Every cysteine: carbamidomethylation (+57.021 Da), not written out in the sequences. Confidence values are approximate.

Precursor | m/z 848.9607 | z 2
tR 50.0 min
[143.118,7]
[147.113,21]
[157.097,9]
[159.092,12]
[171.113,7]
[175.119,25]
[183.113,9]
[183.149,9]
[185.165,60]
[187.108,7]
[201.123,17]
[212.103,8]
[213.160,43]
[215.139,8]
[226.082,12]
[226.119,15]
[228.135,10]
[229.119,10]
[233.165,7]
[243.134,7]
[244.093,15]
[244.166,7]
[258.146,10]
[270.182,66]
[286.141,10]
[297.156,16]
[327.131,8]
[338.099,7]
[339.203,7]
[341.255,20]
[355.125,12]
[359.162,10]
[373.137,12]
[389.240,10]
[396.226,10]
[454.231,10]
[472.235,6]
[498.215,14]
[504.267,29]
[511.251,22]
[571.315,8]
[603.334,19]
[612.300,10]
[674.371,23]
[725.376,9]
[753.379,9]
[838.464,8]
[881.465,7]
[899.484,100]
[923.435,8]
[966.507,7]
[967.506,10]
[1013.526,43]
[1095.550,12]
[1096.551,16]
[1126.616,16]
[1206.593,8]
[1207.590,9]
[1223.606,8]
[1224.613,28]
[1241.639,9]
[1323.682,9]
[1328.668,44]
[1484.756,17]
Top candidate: VLGVSDINPQAVDLEK 0.99
Modified residues: none
Theoretical neutral mass: 1695.9043 Da
Precursor error: +1.5 ppm
Matched intensity: 68%
Backbone bonds with an ion: 12 of 15
Residues the ladder does not order: V1-L2, P9-Q10, L14-E15
Assignments:
[143.118,7] internal LG-CO
[147.113,21] y1
[157.097,9] internal GV
[159.092,12] none
[171.113,7] internal LG
[175.119,25] none
[183.113,9] none
[183.149,9] none
[185.165,60] a2
[187.108,7] internal VS
[201.123,17] internal DI-CO
[212.103,8] internal NP
[213.160,43] b2
[215.139,8] internal LE-CO
[226.082,12] none
[226.119,15] internal PQ
[228.135,10] internal IN
[229.119,10] internal DI
[233.165,7] none
[243.134,7] internal LE
[244.093,15] none
[244.166,7] none
[258.146,10] y2-H2O
[270.182,66] b3
[286.141,10] internal AVD
[297.156,16] internal PQA
[327.131,8] none
[338.099,7] none
[339.203,7] none
[341.255,20] none
[355.125,12] none
[359.162,10] none
[373.137,12] none
[389.240,10] y3
[396.226,10] internal PQAV
[454.231,10] none
[472.235,6] none
[498.215,14] none
[504.267,29] y4
[511.251,22] internal PQAVD
[571.315,8] none
[603.334,19] y5
[612.300,10] none
[674.371,23] y6
[725.376,9] none
[753.379,9] none
[838.464,8] none
[881.465,7] y8-H2O
[899.484,100] y8
[923.435,8] none
[966.507,7] none
[967.506,10] none
[1013.526,43] y9
[1095.550,12] none
[1096.551,16] none
[1126.616,16] y10
[1206.593,8] none
[1207.590,9] none
[1223.606,8] none
[1224.613,28] y11-NH3
[1241.639,9] y11
[1323.682,9] none
[1328.668,44] y12
[1484.756,17] y14

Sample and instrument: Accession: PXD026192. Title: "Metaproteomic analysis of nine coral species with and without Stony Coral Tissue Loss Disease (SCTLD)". Proteolysis: trypsin. Note that the instrument was Orbitrap Fusion Lumos.